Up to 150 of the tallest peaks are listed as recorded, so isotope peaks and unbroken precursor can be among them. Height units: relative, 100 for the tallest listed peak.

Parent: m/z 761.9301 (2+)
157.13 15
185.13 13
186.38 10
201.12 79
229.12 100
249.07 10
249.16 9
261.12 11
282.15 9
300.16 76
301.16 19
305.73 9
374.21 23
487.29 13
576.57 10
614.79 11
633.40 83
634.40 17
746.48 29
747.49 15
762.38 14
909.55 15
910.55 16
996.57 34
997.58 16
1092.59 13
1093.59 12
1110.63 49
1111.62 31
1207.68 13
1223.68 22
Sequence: DLALNSYLPYIIK, probability 0.50 / DLALNSYLPYILK, probability 0.50
Mass alone cannot separate the I and L versions.
Neutral mass: 1521.846 Da
Peak annotations, assuming the first: 633.40: y5, 746.48: y6, 909.55: y7, 996.57: y8, 1110.63: y9, 1223.68: y10, 229.12: b2, 300.16: b3, 1092.59: y9-18, 282.15: b3-18, 201.12: a2, 157.13: int(LA-28), 185.13: int(LA), 374.21: int(YLP), 487.29: int(LPYI), 301.16: b3 13C, 634.40: y5 13C, 910.55: y7 13C, 997.58: y8 13C, 1093.59: y9-18 13C

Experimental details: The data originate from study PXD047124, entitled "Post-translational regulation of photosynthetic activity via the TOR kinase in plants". The sample analysed here came from Nicotiana benthamiana. Sample details: material: leaf; treatment: biotin labelling; extract: streptavidin enrichment of biotinylated proteins. Proteolysis: trypsin. Acquired on Q Exactive with HCD.